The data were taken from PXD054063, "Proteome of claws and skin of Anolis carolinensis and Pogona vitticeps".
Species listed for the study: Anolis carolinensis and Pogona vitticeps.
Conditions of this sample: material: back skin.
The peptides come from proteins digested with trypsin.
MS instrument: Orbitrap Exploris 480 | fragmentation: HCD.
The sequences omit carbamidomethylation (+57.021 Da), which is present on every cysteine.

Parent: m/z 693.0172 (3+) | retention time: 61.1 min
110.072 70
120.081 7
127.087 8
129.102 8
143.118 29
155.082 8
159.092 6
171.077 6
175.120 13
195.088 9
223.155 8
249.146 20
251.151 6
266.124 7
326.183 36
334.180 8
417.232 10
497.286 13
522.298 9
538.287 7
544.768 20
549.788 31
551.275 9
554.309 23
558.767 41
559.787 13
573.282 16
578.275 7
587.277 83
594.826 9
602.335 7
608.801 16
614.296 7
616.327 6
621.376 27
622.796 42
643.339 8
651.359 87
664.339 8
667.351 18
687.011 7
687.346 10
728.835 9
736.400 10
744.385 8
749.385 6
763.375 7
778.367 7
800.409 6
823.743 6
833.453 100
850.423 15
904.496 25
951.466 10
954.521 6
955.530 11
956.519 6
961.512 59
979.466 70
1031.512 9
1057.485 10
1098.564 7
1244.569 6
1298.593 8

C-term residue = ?
Residue: arginine (R).

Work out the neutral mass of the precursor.
Using (m/z − 1.00728) × 3, the mass is 2076.030 Da.

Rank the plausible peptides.
TSFRATWEHGAPDVALYR
Reliability: confident

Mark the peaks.
y1 +R (175.120) | y4 +ALY (522.298) | y5 +V (621.376) | y6 +D (736.400) | y7 +P (833.453) | y7++ (417.232) | y8 +A (904.496) | y9 +G (961.512) | y10 +H (1098.564) | y10++ (549.788) | b6 (664.339) | b7 +W (850.423) | b8 +E (979.466) | b9++ +H (558.767) | b10++ +G (587.277) | b11 +A (1244.569) | b11++ (622.796) | b13++ +PD (728.835) | b14++ +V (778.367) | b2-H2O (171.077) | b10-H2O++ (578.275) | a8 (951.466) | prec-H2O+++ (687.011) | prec-NH3+++ (687.346) | internal HG (195.088) | internal HGA (266.124) | immonium H (110.072) | immonium F (120.081) | immonium W (159.092)

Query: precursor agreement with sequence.
m/z (calc) = 693.0132; error = +5.8 ppm.

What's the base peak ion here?
m/z 833.453 is due to y7, that is, the last 7 residues (PDVALYR), charge 1+.

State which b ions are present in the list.
b6, b7, b8, b9, b10, b11, b13 and b14.